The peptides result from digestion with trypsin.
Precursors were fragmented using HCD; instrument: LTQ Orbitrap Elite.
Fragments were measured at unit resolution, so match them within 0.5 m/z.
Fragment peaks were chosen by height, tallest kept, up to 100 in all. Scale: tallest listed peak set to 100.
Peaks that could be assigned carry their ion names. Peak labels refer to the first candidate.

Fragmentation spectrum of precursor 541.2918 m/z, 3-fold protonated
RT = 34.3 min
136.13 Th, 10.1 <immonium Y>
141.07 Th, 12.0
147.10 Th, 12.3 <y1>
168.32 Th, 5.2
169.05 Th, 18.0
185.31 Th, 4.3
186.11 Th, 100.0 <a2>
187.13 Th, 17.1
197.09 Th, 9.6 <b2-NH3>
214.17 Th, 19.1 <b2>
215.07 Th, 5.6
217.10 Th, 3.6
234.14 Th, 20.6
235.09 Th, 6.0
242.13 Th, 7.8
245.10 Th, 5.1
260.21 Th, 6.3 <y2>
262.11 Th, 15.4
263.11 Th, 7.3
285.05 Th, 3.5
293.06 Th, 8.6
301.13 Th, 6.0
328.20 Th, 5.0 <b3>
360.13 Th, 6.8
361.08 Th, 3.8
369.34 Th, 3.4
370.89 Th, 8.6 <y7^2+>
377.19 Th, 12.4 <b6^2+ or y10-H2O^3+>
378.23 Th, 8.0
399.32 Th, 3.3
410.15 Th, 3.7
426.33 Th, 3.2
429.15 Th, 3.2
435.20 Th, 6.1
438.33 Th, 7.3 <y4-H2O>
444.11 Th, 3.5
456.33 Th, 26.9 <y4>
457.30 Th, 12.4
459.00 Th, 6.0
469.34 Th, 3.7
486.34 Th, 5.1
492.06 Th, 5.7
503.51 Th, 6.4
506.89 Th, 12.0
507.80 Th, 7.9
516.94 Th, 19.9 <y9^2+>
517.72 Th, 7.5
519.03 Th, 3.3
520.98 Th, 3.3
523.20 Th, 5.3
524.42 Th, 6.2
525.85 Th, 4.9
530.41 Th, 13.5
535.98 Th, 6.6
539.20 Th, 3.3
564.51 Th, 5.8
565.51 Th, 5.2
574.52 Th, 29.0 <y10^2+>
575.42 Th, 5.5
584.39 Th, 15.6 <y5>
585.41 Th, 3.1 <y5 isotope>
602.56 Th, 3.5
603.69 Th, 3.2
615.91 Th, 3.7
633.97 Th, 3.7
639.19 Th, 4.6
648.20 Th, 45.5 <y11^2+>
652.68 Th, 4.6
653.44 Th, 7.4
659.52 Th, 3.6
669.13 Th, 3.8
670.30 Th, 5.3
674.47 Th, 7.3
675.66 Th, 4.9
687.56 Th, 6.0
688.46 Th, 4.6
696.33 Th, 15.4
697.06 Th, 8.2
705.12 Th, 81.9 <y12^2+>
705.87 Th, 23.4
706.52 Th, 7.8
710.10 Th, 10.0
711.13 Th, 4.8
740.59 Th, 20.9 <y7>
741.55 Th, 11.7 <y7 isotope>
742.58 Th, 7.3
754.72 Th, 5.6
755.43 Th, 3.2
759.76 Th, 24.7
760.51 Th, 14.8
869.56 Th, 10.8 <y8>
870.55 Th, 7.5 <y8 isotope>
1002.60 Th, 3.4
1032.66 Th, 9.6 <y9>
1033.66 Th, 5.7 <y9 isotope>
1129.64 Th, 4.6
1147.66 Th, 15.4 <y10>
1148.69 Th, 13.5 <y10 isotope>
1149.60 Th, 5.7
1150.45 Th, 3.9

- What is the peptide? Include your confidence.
  NVNFDYEGVKPVLK [0.99]